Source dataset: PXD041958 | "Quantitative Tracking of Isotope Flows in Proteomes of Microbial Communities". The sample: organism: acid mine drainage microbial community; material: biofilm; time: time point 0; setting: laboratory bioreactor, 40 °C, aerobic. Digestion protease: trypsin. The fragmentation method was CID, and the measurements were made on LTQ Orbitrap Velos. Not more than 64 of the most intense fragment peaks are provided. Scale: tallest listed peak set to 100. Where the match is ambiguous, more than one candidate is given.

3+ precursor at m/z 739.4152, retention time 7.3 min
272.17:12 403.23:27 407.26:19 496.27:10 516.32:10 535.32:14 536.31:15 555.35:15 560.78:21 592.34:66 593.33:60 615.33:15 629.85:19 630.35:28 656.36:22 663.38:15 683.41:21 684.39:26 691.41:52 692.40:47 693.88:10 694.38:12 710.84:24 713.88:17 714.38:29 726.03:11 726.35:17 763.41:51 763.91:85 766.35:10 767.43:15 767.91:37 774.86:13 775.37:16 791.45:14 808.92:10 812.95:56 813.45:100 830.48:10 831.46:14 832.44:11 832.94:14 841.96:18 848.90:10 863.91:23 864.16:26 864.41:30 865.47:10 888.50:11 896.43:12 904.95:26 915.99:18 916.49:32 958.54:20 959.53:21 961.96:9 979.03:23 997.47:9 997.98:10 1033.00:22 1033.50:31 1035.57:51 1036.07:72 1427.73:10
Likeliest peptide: LGSLALQFGAPIEEVVGQFIK
Match confidence: 90%
Close rivals: none in contention
Calculated mass: 2215.2253 Da
Bonds covered: 8 of 20
Precursor neutral mass: 2215.224 Da
Order not shown by the fragments: L1-L6, G9-A10, P11-V15, F19-K21
Peak identities:
272.17 12 none
403.23 27 none
407.26 19 y3
496.27 10 none
516.32 10 none
535.32 14 y4
536.31 15 none
555.35 15 b6
560.78 21 none
592.34 66 y5
593.33 60 none
615.33 15 none
629.85 19 y11^2
630.35 28 y11^2 iso1
656.36 22 y12-H2O^2
663.38 15 none
683.41 21 b7
684.39 26 none
691.41 52 y6
692.40 47 none
693.88 10 y13^2
694.38 12 y13^2 iso1
710.84 24 none
713.88 17 none
714.38 29 none
726.03 11 none
726.35 17 none
763.41 51 none
763.91 85 none
766.35 10 none
767.43 15 y14^2
767.91 37 none
774.86 13 none
775.37 16 none
791.45 14 none
808.92 10 none
812.95 56 none
813.45 100 b8-NH3
830.48 10 b8
831.46 14 y15^2
832.44 11 none
832.94 14 none
841.96 18 none
848.90 10 none
863.91 23 none
864.16 26 none
864.41 30 none
865.47 10 none
888.50 11 none
896.43 12 none
904.95 26 none
915.99 18 none
916.49 32 none
958.54 20 b10
959.53 21 none
961.96 9 none
979.03 23 none
997.47 9 none
997.98 10 none
1033.00 22 none
1033.50 31 none
1035.57 51 none
1036.07 72 none
1427.73 10 none